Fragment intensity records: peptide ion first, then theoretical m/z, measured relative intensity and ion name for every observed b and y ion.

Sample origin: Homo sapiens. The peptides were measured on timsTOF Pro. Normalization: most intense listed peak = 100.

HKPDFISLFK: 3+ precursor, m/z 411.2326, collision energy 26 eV
266.161 45 b2
294.181 100 y2
363.214 20 b3
407.265 17 y3
413.216 45 b7(2+)
478.241 72 b4
494.297 77 y4
607.381 43 y5
625.309 38 b5
754.450 40 y6
825.425 8 b7
938.509 9 b8
966.529 22 y8

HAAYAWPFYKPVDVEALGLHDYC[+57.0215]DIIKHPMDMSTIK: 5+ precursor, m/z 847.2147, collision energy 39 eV
209.103 59 b2
260.197 17 y2
280.140 25 b3
361.245 24 y3
399.190 19 b7(2+)
443.204 23 b4
448.277 17 y4
461.722 39 y8(2+)
514.241 43 b5
530.252 69 y9(2+)
579.317 16 y5
594.299 55 y10(2+)
666.830 48 b11(2+)
694.344 8 y6
700.320 100 b6
707.383 33 y12(2+)
797.373 17 b7
825.384 8 y7
887.933 44 b15(2+)
922.437 35 y8
923.452 32 b16(2+)
926.444 55 y15(2+)
944.441 39 b8
983.957 15 y16(2+)
1008.504 36 b18(2+)
1052.487 8 y17(2+)
1107.505 26 b9
1109.029 36 y18(2+)
1187.591 9 y10
1300.675 9 y11

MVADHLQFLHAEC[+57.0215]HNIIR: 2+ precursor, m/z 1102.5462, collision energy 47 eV
401.287 18 y3
515.330 29 y4
554.239 33 b5
652.389 97 y5
667.323 51 b6
795.382 14 b7
812.420 44 y6
942.450 35 b8
1012.499 47 y8
1055.534 15 b9
1149.558 100 y9
1263.630 14 b11
1409.711 71 y11

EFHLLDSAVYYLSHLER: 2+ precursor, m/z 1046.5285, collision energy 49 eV
304.162 83 y2
414.177 100 b3
527.261 88 b4
554.305 57 y4
640.345 57 b5
641.337 65 y5
754.421 44 y6
755.372 36 b6
842.404 15 b7
913.441 28 b8
917.484 15 y7
1012.510 90 b9
1080.547 14 y8
1175.573 36 b10
1179.616 54 y9
1452.712 58 y12
1565.796 19 y13
1678.880 14 y14

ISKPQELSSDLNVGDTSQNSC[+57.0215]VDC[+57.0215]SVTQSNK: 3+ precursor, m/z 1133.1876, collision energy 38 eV
329.218 69 b3
476.246 34 y4
577.294 52 y5
599.819 40 b11(2+)
676.362 28 y6
683.372 44 b6
706.375 100 b13(2+)
763.394 18 y7
796.456 42 b7
842.923 52 b16(2+)
907.886 37 y16(2+)
923.425 35 y8
950.468 36 b18(2+)
970.520 11 b9
993.910 28 y18(2+)
1007.490 21 b19(2+)
1051.006 55 b20(2+)
1131.021 46 b21(2+)
1137.521 20 y10
1198.631 29 b11
1301.553 19 y24(2+)
1312.674 9 b12
1384.583 32 y12
1411.134 13 b26(2+)
1525.688 40 b28(2+)

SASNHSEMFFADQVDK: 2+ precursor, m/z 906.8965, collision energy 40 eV
489.267 93 y4
497.210 83 b5
584.242 72 b6
604.294 63 y5
991.394 37 b9
1138.462 100 b10